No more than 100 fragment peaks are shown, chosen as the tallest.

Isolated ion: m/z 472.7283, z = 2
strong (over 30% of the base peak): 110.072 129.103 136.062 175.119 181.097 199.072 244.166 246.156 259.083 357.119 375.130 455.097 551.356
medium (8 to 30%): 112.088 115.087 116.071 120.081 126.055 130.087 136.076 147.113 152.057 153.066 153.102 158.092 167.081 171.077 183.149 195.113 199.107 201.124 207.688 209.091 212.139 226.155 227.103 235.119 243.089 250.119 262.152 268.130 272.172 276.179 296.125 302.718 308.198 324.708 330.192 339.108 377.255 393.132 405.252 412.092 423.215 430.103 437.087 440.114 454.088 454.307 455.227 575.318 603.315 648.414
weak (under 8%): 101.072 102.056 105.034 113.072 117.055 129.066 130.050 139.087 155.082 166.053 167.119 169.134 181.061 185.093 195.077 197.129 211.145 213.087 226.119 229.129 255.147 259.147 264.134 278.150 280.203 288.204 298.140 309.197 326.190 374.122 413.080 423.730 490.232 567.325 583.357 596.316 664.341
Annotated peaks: y1 at 147.11 | y2 at 244.17 | y4 at 454.31 | y5 at 551.36 | y5^2+ at 276.18 | y6 at 648.41 | y6^2+ at 324.71 | y1-H2O at 129.10 | y1-NH3 at 130.09 | y2-H2O at 226.16 | b2-H3PO4 at 199.07 | b3-H3PO4 at 296.13 | b5-H3PO4 at 490.23 | b6-H3PO4 at 603.32
Proposed peptide: DT[Phospho]PPPIPK (prob. 99%)
PTMs: phosphorylation on T2
Elemental formula: C40H66N9O15P
Calculated monoisotopic mass: 943.4416 Da
Backbone bonds with an ion: 5 of 7
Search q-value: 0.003
Protein match: Wbp11/ELF5/Saf1 N-terminal domain-containing protein (NCU09070, Q7SFS9)
Organism: Neurospora crassa
Measured neutral mass: 943.442 Da
Residues whose order the peaks leave open: D1-T2, P5-I6

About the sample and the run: Taxon: Neurospora crassa. The sample: strain: FGSC 2489; genotype: wild type; medium: Vogel's salts, pre-grown on 2% sucrose; treatment: D-glucose; dose: 2 mM; time: 2 minute; extract: IMAC phosphopeptide enrichment. The protein sample was treated with trypsin for digestion. Measured on Q Exactive.